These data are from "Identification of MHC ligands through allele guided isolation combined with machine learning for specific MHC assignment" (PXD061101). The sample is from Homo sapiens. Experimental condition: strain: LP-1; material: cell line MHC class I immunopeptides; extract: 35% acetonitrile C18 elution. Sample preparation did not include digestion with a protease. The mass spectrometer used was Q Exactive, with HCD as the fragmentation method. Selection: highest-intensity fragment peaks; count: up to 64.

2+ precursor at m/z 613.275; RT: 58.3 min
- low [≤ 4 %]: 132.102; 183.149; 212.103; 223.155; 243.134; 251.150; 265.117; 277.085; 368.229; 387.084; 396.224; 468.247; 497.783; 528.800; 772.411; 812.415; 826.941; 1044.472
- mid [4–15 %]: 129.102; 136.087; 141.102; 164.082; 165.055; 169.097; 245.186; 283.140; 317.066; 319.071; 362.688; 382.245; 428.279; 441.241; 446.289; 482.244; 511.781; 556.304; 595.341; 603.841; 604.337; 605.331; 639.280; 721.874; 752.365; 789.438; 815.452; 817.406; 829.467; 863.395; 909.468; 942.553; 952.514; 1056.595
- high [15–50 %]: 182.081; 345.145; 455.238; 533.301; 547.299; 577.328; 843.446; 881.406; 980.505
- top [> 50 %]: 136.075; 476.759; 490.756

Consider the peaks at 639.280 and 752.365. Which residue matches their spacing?
Subtraction gives 113.085, which matches the residue mass of leucine or isoleucine (L/I) (113.084).

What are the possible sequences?
M(+15.99)EKSFLEYY
Confidence: confident, 99%
Next best: nothing close

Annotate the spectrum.
imm Y = 136.075, y_1 = 182.081, b_7 = 881.406, y_2 = 345.145, b_6 = 752.365, b_7-CH4SO = 817.406, b_7-H2O = 863.395, b_5 = 639.280, b_2 = 277.085, b_8 = 1044.472

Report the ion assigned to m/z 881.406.
What appears at m/z 881.406 is b_7, namely the first 7 residues (MEKSFLE), charge 1+.